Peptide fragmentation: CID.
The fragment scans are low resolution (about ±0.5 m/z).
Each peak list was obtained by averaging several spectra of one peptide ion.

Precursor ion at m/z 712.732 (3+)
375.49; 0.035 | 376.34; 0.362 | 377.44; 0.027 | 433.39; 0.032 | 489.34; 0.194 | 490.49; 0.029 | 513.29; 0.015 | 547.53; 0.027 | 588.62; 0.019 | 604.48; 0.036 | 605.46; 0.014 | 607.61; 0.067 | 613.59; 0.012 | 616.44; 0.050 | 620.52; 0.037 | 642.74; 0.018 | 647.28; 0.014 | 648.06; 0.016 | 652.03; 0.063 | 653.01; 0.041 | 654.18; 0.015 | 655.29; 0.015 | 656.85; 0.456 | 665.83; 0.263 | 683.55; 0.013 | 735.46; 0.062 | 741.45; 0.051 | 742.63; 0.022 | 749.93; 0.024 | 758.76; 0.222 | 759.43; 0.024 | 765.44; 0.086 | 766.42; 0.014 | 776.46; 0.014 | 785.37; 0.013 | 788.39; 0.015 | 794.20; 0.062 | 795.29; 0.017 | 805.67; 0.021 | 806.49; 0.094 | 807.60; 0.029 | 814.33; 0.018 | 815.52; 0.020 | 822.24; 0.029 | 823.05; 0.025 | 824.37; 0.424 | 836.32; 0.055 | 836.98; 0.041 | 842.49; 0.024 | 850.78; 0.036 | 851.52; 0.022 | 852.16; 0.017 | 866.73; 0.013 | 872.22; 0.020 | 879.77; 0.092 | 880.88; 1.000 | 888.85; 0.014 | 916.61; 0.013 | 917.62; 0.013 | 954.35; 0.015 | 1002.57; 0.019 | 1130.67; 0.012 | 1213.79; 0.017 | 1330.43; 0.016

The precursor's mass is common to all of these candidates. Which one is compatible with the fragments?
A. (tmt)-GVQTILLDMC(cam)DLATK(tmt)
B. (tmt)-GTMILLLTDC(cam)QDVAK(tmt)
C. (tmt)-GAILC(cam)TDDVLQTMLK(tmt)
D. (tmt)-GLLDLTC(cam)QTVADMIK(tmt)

D = (tmt)-GLLDLTC(cam)QTVADMIK(tmt). The b and y ion matches total 4 for A, 1 for B, 5 for C and 12 for D.

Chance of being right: 99%
Ions assigned:
880.88 b14²⁺
656.85 b10-H2O²⁺
824.37 b13²⁺
376.34 y1
665.83 b10²⁺
758.76 b12²⁺
489.34 y2
806.49 y5
735.46 y4
741.45 b5
616.44 b9²⁺
620.52 y3
807.60 y5 13C
490.49 y2 13C
377.44 y1 13C
749.93 b12-H2O²⁺
842.49 b6
742.63 b5 13C
1002.57 b7
1130.67 b8